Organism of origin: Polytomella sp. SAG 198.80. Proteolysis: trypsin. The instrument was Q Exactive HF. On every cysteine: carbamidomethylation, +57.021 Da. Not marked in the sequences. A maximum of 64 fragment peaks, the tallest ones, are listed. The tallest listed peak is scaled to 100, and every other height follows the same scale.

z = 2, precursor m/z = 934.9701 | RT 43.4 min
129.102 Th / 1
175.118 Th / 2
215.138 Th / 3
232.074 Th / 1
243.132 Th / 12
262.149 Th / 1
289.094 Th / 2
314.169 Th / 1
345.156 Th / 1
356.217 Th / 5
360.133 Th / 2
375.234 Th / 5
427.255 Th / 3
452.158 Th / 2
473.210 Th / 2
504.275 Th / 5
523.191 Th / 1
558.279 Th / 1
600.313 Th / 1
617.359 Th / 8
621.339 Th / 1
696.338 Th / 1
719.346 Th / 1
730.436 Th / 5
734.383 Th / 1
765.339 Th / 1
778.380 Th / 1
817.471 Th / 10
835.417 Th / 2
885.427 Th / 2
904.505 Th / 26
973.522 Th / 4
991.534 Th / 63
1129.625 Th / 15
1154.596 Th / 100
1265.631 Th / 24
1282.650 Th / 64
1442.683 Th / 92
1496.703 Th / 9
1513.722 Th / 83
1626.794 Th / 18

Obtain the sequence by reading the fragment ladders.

Since the precursor at m/z 934.9701 has charge 2+, its neutral mass is 1867.926 Da.

y ladder from the C-terminus, baseline water + proton = 19.018:
y1 175.118: +156.100 = R
y2 262.149: +87.031 = S
y3 375.234: +113.085 = L/I
y4 504.275: +129.041 = E
y5 617.359: +113.084 = L/I
y6 730.436: +113.077 = L/I
y7 817.471: +87.035 = S
y8 904.505: +87.034 = S
y9 991.534: +87.029 = S
y10 1154.596: +163.062 = Y
y11 1282.650: +128.054 = Q
y12 1442.683: +160.033 = C(+57.02)
y13 1513.722: +71.039 = A
y14 1626.794: +113.072 = L/I
From: last y ion; to: whole peptide (MH+); difference: 242.14 = a gap that fits E + L/I, or K + N (order open)

b series (read from the N-terminus; start 1.007, a proton):
b2 243.132: +242.125 = a gap that fits E + L/I, or K + N (order open)
b3 356.217: +113.085 = L/I
b4 427.255: +71.038 = A

Combined: {242.125}LACQYSSSLLELSR. These steps give only the mass of each gap. Mass does not tell L from I, so L stands for either.

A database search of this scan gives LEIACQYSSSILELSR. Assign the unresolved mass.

242.125: LE, 242.127 by calculation
Whole peptide: calculated 1867.935 Da, measured 1867.926.

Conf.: 0.99
Peak identities: [(175.12, "y1+"), (215.14, "a2+"), (232.07, "internal AC"), (243.13, "b2+"), (262.15, "y2+"), (289.09, "internal CQ"), (314.17, "internal EIA"), (345.16, "internal IAC"), (356.22, "b3+"), (360.13, "internal ACQ"), (375.23, "y3+"), (427.26, "b4+"), (452.16, "internal CQY"), (504.28, "y4+"), (523.19, "internal ACQY"), (617.36, "y5+"), (730.44, "y6+"), (817.47, "y7+"), (904.51, "y8+"), (973.52, "y9-H2O+"), (991.53, "y9+"), (1154.60, "y10+"), (1265.63, "y11-NH3+"), (1282.65, "y11+"), (1442.68, "y12+"), (1496.70, "y13-NH3+"), (1513.72, "y13+"), (1626.79, "y14+")]